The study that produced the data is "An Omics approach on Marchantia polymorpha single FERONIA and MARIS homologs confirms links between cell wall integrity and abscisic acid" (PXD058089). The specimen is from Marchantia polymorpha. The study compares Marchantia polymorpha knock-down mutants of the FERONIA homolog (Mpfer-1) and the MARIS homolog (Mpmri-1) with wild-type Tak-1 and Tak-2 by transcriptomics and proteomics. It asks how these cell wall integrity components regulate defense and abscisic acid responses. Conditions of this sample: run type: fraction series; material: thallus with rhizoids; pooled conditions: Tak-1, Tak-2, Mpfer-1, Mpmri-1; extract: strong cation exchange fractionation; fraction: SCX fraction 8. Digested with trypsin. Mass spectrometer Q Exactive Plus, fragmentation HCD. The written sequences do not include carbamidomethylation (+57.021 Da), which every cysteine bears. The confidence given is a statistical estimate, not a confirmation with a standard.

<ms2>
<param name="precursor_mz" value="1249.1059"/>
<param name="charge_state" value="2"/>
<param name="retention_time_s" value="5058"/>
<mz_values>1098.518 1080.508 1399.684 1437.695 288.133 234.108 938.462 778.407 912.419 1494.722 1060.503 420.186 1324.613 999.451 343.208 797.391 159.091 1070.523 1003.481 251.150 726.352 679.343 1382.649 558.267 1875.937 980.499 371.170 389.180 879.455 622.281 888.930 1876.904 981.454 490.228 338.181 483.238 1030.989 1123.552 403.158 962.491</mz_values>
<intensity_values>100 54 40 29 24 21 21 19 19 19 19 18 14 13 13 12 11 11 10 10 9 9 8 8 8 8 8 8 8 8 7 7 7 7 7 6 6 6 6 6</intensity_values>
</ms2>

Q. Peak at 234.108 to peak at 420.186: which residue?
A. For a gap of 186.078, the match is tryptophan (W), with residue mass 186.079.

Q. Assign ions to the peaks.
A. 1098.518 is b11, 1080.508 is b11-H2O, 1399.684 is y13, 1437.695 is b14, 288.133 is int. TW, 234.108 is y2, 938.462 is b19 2+, 912.419 is b9, 1494.722 is b15, 1060.503 is y10, 420.186 is y3, 1324.613 is b13, 999.451 is b10, 797.391 is b8, 159.091 is Imm-W, 1070.523 is a11, 1003.481 is y9, 251.150 is b2, 726.352 is b7, 1382.649 is y13-NH3, 558.267 is b5, 371.170 is int. TTW-H2O, 389.180 is int. TTW, 622.281 is y5, 888.930 is b18 2+, 490.228 is int. TTWT, 338.181 is b3, 483.238 is b4-H2O, 1030.989 is b21-NH3 2+, 1123.552 is b22-H2O 2+, 403.158 is y3-NH3

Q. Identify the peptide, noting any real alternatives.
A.
#1 IHSYGPAADSVPELGPANVTTWTN (prob. 99%)

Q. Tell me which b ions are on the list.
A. b2, b3, b5, b7, b8, b9, b10, b11, b13, b14, b15, b18 and b19.

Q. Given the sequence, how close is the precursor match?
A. Theoretical m/z 1249.1033; mass error +2.1 ppm.

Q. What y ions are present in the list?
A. y2, y3, y5, y9, y10 and y13.

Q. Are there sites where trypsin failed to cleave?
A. No site was missed.